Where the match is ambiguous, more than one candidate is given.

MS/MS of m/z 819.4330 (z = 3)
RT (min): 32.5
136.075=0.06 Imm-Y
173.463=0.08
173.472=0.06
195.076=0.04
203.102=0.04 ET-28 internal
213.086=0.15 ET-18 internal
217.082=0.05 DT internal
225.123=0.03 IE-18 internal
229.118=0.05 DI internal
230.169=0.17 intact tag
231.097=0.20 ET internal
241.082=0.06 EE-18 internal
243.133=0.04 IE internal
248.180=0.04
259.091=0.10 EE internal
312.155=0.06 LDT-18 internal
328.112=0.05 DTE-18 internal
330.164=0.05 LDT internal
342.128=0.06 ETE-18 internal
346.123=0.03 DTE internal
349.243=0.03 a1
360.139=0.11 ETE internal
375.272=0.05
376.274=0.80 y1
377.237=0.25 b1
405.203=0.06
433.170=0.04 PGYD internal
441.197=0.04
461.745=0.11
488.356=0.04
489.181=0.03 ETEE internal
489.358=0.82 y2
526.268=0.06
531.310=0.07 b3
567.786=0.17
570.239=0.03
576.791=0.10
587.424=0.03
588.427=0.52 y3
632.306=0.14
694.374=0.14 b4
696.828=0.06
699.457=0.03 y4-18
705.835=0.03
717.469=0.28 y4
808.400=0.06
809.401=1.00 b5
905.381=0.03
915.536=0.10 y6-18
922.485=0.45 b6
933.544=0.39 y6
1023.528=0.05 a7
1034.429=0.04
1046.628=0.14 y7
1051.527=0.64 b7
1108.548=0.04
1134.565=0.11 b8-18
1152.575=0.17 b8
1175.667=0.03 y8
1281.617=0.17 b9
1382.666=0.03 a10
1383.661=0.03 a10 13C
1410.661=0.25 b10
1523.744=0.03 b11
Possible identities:
* (tmt)-FPGYDIETEELDTEVLK(tmt), firm, 99%
Mods: a TMT 6/10/11-plex tag on the N-terminus and a TMT 6/10/11-plex tag on K17
Chemical formula: C106[13C]8H176N20[15N]2O37
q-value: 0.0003
Protein: Large ribosomal subunit protein uL18 (HT_0063640, G0SEG2)
Position in protein: 183-199
Precursor neutral mass: 2455.277 Da
Order taken from the database: P2-G3, D12-T13

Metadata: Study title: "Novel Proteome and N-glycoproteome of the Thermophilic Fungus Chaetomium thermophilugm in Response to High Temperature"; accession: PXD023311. Species of origin: Thermochaetoides thermophila. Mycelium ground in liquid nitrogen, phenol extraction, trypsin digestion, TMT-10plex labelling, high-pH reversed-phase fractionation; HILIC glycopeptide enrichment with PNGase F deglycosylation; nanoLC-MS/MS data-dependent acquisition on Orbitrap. Conditions of this sample: strain: CGMCC 3.17990; material: mycelium; medium: CCM medium; time: 3 days growth; temperature: 30, 50 and 55 °C mixed in one TMT set; fraction: 6. Protein cleavage by trypsin. The fragmentation method was HCD, and the measurements were made on Q Exactive Plus.